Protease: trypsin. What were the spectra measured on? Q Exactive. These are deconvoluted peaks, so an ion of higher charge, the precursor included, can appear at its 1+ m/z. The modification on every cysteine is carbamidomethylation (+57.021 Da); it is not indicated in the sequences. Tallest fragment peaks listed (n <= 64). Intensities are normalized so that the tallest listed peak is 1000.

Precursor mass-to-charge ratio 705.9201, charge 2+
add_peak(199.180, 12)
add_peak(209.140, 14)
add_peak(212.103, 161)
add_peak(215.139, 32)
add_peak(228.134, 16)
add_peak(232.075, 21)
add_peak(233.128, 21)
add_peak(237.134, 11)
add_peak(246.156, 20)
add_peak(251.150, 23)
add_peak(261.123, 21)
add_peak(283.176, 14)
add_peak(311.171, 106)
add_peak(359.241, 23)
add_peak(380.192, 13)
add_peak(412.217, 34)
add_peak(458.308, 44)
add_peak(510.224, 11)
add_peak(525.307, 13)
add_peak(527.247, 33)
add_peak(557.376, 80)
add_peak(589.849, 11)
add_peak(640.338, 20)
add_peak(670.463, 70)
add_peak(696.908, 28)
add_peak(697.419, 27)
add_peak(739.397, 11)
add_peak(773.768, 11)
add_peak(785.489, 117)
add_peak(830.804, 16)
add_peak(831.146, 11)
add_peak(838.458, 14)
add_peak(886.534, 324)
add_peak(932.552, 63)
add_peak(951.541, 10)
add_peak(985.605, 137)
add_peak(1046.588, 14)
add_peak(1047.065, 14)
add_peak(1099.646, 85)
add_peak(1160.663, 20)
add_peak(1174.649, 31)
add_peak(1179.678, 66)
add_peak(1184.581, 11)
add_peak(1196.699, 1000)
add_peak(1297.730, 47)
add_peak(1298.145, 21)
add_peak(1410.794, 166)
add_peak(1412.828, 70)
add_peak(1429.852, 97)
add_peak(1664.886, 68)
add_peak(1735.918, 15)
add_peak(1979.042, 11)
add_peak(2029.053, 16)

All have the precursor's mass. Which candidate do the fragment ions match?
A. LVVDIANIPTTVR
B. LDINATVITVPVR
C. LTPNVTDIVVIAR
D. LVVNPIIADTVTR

C, which is LTPNVTDIVVIAR. A count of matched b and y ions gives 1 for A, 1 for B, 12 for C and 1 for D.

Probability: 0.99
Fragment assignments: {"y2": 246.156, "y3": 359.241, "y4": 458.308, "y5": 557.376, "y6": 670.463, "y7": 785.489, "y8": 886.534, "y9": 985.605, "y10": 1099.646, "y11": 1196.699, "b2": 215.139, "b5": 525.307, "y11-NH3": 1179.678, "y11-H2O++": 589.849, "prec-H2O++": 696.908, "int PN": 212.103, "int PNV": 311.171, "int TPNV": 412.217, "int PNVTD": 527.247}